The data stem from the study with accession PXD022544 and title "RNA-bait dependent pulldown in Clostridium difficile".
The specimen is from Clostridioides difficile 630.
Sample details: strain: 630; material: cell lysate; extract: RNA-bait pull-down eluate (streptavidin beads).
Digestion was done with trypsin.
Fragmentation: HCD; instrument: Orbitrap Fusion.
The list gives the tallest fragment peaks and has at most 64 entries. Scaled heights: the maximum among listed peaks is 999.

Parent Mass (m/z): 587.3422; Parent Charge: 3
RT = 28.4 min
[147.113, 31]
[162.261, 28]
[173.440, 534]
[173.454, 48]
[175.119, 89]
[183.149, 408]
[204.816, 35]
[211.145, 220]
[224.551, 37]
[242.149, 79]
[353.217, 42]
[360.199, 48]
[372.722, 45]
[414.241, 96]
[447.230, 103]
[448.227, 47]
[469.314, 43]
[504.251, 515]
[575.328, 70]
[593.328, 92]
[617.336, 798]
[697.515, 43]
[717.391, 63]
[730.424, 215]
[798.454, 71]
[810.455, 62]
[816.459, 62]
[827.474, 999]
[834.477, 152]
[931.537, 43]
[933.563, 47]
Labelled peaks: 175.119 -> y1 +R, 360.199 -> y3 +GQ, 447.230 -> y4 +S, 504.251 -> y5 +G, 617.336 -> y6 +L, 730.424 -> y7 +I, 827.474 -> y8 +P, 414.241 -> y8^2, 242.149 -> b2 +LQ, 834.477 -> b7, 810.455 -> y8-NH3, 353.217 -> b3-NH3, 717.391 -> b6-H2O, 816.459 -> b7-H2O, 183.149 -> internal PI-CO, 211.145 -> internal PI
Proposed sequence: LQKYTTVVPILGSGQR
ID confidence: 99%
Also possible: nothing close
Modified residues: none; Theoretical neutral mass: 1758.9992 Da; Precursor mass error: +3.2 ppm; Explained intensity: 76%; Backbone bonds with an ion: 9 of 15; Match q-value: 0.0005; Taxon: Clostridioides difficile; Neutral mass: 1759.005 Da; Order taken from the database: L1-Q2, K3-V7, G14-Q15